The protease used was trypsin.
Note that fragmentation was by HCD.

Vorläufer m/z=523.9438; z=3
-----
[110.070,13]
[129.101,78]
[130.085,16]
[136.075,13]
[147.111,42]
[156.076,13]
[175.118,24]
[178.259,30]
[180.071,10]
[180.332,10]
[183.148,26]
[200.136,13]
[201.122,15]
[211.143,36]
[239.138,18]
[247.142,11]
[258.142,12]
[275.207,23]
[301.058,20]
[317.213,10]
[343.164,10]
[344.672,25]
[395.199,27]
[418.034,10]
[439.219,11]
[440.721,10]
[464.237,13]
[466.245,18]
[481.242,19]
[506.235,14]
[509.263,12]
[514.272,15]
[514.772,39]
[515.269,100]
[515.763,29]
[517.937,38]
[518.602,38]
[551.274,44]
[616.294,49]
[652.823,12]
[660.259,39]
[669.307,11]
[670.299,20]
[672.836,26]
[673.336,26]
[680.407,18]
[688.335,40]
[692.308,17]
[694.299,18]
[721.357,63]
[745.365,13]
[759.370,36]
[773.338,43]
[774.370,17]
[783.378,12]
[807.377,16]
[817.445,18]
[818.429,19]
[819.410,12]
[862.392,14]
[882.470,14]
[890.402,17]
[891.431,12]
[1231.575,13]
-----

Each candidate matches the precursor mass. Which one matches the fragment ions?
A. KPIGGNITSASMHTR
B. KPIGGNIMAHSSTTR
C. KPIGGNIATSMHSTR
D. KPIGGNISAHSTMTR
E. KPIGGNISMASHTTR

B; KPIGGNIMAHSSTTR.

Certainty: 99%
Peak labels:
110.07 immonium H
175.12 y1
344.67 y6(2+)
464.24 y4
481.24 y14(3+)
517.94 precursor-18(3+)
551.27 y5
616.29 y12(2+)
672.84 y13(2+)
673.34 y13(2+) M+1
680.41 b7
688.34 y6
721.36 y14(2+)
759.37 y7
882.47 b9
890.40 y8
1231.58 y12